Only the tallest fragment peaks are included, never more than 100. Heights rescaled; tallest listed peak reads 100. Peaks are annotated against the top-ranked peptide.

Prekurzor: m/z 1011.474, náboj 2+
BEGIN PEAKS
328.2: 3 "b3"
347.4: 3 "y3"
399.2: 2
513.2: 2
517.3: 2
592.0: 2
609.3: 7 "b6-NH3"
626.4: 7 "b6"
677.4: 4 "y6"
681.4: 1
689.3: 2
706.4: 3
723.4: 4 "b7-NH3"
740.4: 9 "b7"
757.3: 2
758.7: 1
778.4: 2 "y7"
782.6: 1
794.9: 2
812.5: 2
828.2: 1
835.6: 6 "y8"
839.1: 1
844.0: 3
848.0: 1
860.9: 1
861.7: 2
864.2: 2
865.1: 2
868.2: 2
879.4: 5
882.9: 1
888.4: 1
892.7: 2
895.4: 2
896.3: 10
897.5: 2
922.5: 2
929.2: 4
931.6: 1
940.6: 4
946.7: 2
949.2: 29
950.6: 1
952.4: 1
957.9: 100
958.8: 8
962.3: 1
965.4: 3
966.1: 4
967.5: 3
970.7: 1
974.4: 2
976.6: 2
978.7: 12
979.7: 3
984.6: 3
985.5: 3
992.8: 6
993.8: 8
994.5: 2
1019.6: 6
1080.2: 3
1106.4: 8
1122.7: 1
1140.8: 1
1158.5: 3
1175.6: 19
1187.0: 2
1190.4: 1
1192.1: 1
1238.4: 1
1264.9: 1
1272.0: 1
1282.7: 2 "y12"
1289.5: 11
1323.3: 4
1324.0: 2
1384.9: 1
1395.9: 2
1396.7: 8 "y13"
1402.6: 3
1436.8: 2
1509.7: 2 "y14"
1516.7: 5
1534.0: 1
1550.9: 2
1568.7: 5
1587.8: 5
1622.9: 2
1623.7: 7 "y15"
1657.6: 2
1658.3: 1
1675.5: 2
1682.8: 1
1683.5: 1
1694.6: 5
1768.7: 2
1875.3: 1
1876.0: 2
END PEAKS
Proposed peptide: NNVANINC[+57.0215]SP[+15.9949]SGTC[+57.0215]GITVK, probability 45%; or something unlisted, probability 55%
Precursor neutral mass: 2020.933 Da

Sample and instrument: Sample source (organism): Verticillium longisporum. The sample: strain: Vl43; material: culture supernatant (exoproteome); medium: simulated xylem medium; time: 4 days in test medium after 4 days pre-culture. Enzyme used for proteolysis: trypsin. Instrument: LTQ Orbitrap Velos; fragmentation: CID. Low-resolution MS/MS; allow 0.5 m/z on fragment masses.